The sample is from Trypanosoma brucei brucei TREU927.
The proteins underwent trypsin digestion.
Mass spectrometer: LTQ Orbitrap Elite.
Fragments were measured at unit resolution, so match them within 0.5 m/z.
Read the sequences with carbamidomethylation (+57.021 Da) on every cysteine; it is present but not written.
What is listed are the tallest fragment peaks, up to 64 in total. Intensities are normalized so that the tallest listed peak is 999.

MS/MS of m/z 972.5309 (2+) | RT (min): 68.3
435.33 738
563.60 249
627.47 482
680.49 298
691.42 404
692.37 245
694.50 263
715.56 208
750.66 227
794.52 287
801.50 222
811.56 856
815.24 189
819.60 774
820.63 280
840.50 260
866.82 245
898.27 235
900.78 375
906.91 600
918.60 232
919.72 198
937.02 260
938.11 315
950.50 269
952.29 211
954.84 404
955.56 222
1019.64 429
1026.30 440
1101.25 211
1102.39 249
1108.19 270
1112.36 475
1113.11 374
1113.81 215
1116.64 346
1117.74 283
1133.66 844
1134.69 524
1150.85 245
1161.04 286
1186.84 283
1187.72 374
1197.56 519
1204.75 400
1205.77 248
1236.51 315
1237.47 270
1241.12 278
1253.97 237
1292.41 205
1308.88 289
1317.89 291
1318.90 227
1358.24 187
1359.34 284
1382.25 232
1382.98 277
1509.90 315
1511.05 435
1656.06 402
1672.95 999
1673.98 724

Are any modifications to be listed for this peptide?
No, nothing to report.

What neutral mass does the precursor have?
The m/z less the proton mass (1.00728), all multiplied by 2, is 1943.047 Da.

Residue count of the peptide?
Residue count: 17.

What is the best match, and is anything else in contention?
ALLESIIANTVQQQYPR 99%

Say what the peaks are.
1672.95 b15; 811.56 b8; 1133.66 y9; 819.60 y6; 435.33 y3; 1673.98 b15 13C; 1134.69 y9 13C; 627.47 b6; 1019.64 y8; 691.42 y5; 1204.75 y10; 1509.90 b14; 1317.89 y11; 820.63 y6 13C; 937.02 y16^2; 1205.77 y10 13C; 918.60 y7; 750.66 y13-H2O^2; 1318.90 y11 13C; 801.50 y6-H2O

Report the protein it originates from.
Spliced leader RNA PSE-promoter transcription factor, putative (Tb07.27M11.650, Q57WR3), residues 191 to 207.

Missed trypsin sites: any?
None present.

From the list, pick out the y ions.
y3, y5, y6, y7, y8, y9, y10, y11 and y16.